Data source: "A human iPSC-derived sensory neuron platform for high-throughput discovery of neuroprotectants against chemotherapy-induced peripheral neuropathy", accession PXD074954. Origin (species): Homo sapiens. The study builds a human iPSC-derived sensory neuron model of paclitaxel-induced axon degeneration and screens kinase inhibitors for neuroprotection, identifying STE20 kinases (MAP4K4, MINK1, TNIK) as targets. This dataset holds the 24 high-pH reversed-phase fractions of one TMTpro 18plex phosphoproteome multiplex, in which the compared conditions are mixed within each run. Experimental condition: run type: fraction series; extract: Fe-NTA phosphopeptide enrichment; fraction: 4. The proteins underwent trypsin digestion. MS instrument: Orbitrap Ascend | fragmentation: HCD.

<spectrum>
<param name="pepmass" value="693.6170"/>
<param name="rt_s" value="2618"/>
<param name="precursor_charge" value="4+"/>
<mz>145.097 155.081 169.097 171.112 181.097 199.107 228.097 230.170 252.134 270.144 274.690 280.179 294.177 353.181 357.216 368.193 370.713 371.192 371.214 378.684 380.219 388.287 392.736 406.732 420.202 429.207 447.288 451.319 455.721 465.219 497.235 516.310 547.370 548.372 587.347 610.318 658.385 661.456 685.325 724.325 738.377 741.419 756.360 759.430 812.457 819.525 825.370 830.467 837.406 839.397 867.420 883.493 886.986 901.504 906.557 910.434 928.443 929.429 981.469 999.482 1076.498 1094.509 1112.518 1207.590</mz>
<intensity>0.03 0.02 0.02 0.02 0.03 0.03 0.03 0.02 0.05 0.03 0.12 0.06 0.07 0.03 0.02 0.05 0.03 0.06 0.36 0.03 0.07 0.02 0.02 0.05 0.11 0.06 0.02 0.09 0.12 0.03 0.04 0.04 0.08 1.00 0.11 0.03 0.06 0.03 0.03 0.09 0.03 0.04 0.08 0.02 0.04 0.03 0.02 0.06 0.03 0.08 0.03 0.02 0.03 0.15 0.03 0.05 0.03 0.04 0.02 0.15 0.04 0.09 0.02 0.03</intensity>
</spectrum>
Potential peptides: {"[TMTpro]-AAS[Phospho]AATAAPTATPAAQESGTIPK[TMTpro]": 0.99}
Modified residues: a TMTpro tag on the N-terminus, phosphorylation on S3 and a TMTpro tag on K23
Monoisotopic mass: 2770.4399 Da
Bonds covered: 10 of 22
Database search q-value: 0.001
Protein's organism: Homo sapiens
Measured neutral mass: 2770.439 Da
Residues the ladder does not order: A1-A2, S3-A4, T6-A7, P9-E17, G19-T20
Identified fragments:
451.319  y1
548.372  y2
274.690  y2(2+)
661.456  y3
819.525  y5
906.557  y6
886.986  y15(2+)
447.288  b2
685.325  b4
756.360  b5
928.443  b7
999.482  b8
516.310  b3-98
587.347  b4-98
658.385  b5-98
759.430  b6-98
839.397  b6-18
830.467  b7-98
910.434  b7-18
901.504  b8-98
981.469  b8-18
169.097  int AP
171.112  int PT-28
181.097  int PT-18
199.107  int PT
252.134  int APT-18
270.144  int APT
368.193  int PAAQ
371.192  int PTAT
497.235  int PAAQE